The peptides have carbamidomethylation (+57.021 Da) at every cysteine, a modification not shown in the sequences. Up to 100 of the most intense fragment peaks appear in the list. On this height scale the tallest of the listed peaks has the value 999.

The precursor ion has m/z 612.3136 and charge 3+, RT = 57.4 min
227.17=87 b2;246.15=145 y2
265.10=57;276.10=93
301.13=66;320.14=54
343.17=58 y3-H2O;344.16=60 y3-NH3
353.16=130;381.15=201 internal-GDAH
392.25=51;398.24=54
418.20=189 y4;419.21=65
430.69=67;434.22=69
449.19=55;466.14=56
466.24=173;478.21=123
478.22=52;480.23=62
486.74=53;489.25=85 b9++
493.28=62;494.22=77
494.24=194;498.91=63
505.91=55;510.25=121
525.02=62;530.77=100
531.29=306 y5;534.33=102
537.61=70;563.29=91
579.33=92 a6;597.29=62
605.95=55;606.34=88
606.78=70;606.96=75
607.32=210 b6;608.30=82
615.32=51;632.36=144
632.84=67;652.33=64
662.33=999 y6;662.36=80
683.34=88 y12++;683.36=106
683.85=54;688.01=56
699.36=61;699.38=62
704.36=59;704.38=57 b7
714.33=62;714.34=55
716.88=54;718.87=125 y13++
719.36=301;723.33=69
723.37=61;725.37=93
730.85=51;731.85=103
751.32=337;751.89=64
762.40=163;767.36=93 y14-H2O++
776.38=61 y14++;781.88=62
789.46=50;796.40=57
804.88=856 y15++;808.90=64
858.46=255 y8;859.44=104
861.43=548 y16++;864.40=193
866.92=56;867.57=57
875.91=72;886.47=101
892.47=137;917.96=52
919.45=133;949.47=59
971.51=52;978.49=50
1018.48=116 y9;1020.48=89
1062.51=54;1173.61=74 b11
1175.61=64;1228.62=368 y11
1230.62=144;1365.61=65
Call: ILGDAHPICPVMLGDAR [near certain, 99%]
Modified residues: only the fixed ones
Elemental formula: C79H131N23O23S2
Theoretical neutral mass: 1833.9230 Da
Matched intensity: 43%
Backbone bonds with an ion: 13 of 16
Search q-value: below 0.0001

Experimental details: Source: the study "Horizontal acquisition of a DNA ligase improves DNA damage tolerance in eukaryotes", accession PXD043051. The sample was taken from Adineta vaga. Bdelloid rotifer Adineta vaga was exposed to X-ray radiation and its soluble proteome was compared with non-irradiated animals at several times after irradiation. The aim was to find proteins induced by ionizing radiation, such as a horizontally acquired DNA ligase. Recorded for this sample: material: whole animal soluble protein extract. Digestion: trypsin. The measurements were made on timsTOF Pro.